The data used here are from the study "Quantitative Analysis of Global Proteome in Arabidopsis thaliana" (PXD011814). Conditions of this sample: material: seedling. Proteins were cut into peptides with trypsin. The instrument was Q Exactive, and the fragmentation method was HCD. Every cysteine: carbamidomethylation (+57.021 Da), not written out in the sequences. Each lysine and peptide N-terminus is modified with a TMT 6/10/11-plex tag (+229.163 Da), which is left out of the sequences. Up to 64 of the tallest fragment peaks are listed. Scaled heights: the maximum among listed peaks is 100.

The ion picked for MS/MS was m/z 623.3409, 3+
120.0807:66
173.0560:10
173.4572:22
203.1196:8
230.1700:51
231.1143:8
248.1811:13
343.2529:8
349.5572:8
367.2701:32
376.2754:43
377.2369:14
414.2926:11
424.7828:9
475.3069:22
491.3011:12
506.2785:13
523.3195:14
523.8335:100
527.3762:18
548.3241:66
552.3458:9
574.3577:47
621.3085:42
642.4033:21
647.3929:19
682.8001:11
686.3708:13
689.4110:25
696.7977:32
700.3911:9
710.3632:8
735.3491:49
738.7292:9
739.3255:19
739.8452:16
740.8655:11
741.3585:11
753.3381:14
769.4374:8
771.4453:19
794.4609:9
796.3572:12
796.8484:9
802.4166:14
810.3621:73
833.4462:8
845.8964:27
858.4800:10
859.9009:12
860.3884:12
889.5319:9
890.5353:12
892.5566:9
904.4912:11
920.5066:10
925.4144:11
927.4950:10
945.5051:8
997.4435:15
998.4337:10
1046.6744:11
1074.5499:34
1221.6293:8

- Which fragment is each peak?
  376.2754 = y1; 491.3011 = y2; 548.3241 = y3; 647.3929 = y4; 794.4609 = y5; 414.2926 = b2; 527.3762 = b3; 642.4033 = b4; 771.4453 = b5; 858.4800 = b6; 945.5051 = b7; 1074.5499 = b8; 1221.6293 = b9; 927.4950 = b7-H2O; 120.0807 = imm. F; 230.1700 = tag ion

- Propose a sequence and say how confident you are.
  AILN(+0.98)ESSEFVGDK, high, 99%

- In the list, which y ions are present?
  y1, y2, y3, y4 and y5.

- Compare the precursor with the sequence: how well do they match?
  Using the theoretical m/z of 623.3400, one obtains an error of +1.5 ppm.

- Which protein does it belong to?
  Triosephosphate isomerase, cytosolic (CTIMC, P48491), residues 101 to 113.

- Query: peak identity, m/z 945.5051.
  Peak at m/z 945.5051, assigned b7: the first 7 residues (AILNESS), charge 1+.